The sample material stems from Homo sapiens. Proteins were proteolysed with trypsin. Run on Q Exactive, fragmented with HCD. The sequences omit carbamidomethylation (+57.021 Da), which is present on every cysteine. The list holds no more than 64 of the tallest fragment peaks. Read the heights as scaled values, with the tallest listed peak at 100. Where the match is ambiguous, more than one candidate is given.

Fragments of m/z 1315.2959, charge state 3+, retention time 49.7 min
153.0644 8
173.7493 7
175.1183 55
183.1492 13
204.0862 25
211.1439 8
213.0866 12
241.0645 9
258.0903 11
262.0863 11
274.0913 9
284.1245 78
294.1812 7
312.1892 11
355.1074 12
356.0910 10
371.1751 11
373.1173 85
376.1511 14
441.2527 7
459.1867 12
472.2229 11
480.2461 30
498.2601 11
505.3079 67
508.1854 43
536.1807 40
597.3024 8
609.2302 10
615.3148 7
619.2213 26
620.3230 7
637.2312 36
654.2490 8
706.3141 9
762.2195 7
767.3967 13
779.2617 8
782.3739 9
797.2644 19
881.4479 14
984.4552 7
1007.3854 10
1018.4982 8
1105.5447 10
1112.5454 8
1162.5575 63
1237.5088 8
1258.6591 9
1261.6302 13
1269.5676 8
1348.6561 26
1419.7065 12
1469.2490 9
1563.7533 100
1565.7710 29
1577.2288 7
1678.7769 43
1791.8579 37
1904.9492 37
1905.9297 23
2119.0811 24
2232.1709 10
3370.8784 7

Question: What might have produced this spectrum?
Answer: CPDYTCPITFSSPADITILLDGSASVGSHNFDTTKR (confidence 99%)

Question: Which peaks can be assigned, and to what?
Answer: 175.1183: y(1), 183.1492: int. PI-CO, 211.1439: int. PI, 213.0866: int. PD, 258.0903: b(2), 262.0863: int. TC, 284.1245: int. PAD, 294.1812: int. PIT-H2O, 312.1892: int. PIT, 355.1074: b(3)-H2O, 371.1751: int. CPI, 373.1173: b(3), 376.1511: int. PDY, 472.2229: int. TCPI, 505.3079: y(4), 508.1854: a(4), 536.1807: b(4), 609.2302: a(5), 619.2213: b(5)-H2O, 637.2312: b(5), 767.3967: y(6), 782.3739: y(15) 2+, 797.2644: b(6), 881.4479: y(7), 1007.3854: b(8), 1018.4982: y(8), 1105.5447: y(9), 1162.5575: y(10), 1237.5088: b(10)-H2O, 1261.6302: y(11), 1348.6561: y(12), 1419.7065: y(13), 1469.2490: y(28) 2+, 1563.7533: y(15), 1565.7710: y(30)-NH3 2+, 1678.7769: y(16), 1791.8579: y(17), 1904.9492: y(18), 2119.0811: y(20), 2232.1709: y(21)

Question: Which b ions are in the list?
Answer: b2, b3, b4, b5, b6 and b8.

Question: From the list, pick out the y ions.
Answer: y1, y4, y6, y7, y8, y9, y10, y11, y12, y13, y15, y16, y17, y18, y20, y21 and y28.

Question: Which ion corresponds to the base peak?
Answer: The ion y(15) accounts for m/z 1563.7533: the last 15 residues (GSASVGSHNFDTTKR), charge 1+.

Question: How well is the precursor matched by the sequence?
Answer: Compared with the calculated m/z (1315.2874), the error amounts to +6.5 ppm.